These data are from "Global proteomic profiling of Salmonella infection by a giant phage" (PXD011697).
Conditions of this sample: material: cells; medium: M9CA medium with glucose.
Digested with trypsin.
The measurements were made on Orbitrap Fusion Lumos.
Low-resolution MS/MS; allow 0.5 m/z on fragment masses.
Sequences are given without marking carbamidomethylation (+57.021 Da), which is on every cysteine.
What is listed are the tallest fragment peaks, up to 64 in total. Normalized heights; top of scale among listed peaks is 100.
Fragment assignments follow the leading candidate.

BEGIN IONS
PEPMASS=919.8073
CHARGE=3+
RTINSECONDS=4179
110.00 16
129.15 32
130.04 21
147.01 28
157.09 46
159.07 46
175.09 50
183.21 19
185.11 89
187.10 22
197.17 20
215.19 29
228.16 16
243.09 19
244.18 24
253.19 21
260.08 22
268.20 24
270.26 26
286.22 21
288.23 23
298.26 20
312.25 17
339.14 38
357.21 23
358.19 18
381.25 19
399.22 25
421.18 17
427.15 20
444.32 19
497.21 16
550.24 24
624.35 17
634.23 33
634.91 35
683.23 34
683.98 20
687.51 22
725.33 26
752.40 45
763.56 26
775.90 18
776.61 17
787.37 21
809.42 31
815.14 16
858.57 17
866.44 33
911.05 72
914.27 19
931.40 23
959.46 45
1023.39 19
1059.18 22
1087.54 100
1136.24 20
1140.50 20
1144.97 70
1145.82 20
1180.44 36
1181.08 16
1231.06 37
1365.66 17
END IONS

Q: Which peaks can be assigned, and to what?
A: 1087.54 is y18²⁺, 185.11 is b2, 1144.97 is y19²⁺, 175.09 is y1, 157.09 is a2 or y1-H2O, 159.07 is immonium W, 752.40 is y12²⁺, 959.46 is y15²⁺, 1231.06 is y21²⁺, 1180.44 is y20²⁺, 866.44 is y14²⁺, 763.56 is y19³⁺, 725.33 is y6, 270.26 is a3, 399.22 is b4, 244.18 is y4²⁺, 357.21 is y3-NH3, 787.37 is y20³⁺, 298.26 is b3, 1136.24 is b20²⁺, 381.25 is b4-H2O, 1023.39 is y16²⁺, 858.57 is y22³⁺, 1365.66 is b13-H2O, 624.35 is y5, 228.16 is y2-H2O, 110.00 is immonium H

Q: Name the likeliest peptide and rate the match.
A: IAITANGAQWLDENREHLTHIQAR - 0.99

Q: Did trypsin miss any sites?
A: Uncut after R15; total 1.